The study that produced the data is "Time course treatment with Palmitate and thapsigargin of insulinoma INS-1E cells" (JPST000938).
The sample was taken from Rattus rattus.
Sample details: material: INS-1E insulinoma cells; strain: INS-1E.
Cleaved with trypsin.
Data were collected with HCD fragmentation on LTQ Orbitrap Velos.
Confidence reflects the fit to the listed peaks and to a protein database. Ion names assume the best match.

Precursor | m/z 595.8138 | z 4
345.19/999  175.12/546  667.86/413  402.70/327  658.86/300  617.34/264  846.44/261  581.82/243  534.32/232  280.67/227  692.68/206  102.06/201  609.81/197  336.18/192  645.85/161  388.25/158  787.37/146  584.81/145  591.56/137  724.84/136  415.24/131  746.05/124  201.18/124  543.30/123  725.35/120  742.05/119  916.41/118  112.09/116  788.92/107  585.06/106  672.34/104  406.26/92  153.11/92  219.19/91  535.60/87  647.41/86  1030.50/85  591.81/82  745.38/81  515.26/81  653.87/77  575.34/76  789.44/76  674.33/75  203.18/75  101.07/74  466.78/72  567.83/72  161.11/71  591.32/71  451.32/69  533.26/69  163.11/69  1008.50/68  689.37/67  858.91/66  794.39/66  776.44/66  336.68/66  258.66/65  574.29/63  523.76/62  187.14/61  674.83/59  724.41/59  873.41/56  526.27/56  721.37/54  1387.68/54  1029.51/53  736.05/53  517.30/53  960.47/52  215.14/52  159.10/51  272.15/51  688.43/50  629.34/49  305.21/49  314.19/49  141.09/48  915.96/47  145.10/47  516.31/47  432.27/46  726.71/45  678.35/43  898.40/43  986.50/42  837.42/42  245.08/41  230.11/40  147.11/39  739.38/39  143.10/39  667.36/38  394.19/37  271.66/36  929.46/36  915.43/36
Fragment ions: 101.07 -> Q immonium, 102.06 -> E immonium, 112.09 -> R-NH3 immonium, 175.12 -> y1, 187.14 -> int(TL-CO), 215.14 -> int(TL), 230.11 -> int(QT), 245.08 -> int(ED), 271.66 -> y4-H2O++, 272.15 -> y4-NH3++, 280.67 -> y4++, 305.21 -> tag ion, 314.19 -> y2-NH3, 336.18 -> y5-H2O++, 336.68 -> y5-NH3++, 345.19 -> y5++, 394.19 -> y6-NH3++, 402.70 -> y6++, 406.26 -> b1, 415.24 -> y3-NH3, 432.27 -> y3, 466.78 -> b5++, 515.26 -> y8-NH3++, 516.31 -> b2-H2O, 517.30 -> b6++, 523.76 -> y8++, 534.32 -> b2, 535.60 -> y13+++, 543.30 -> y4-NH3, 574.29 -> y9++, 581.82 -> b7++, 591.32 -> p-H2O++++, 591.56 -> p-NH3++++, 591.81 -> p-NH3++++ isotope, 609.81 -> y10++, 617.34 -> b8++, 647.41 -> b3, 658.86 -> b9-H2O++, 667.86 -> b9++, 672.34 -> y5-NH3, 674.33 -> y11++, 674.83 -> y11++ isotope, 689.37 -> y5, 724.41 -> b10++, 736.05 -> b16+++, 776.44 -> b4, 787.37 -> y6-NH3, 788.92 -> b11++, 789.44 -> b11++ isotope, 794.39 -> y13-NH3++, 846.44 -> b12++, 858.91 -> y14-NH3++, 915.43 -> y7-H2O, 916.41 -> y7-NH3, 1029.51 -> y8-NH3
Candidate peptides:
* [iTRAQ8plex]-TQLERTEATLEDEQTRR, probability 0.99
PTMs: an iTRAQ 8-plex tag on the N-terminus | Precursor mass error: -1.5 ppm | Matched intensity: 68% | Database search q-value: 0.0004 | From protein: Ribosome-binding protein 1 (Rrbp1, F1M853) | Order not shown by the fragments: T15-R16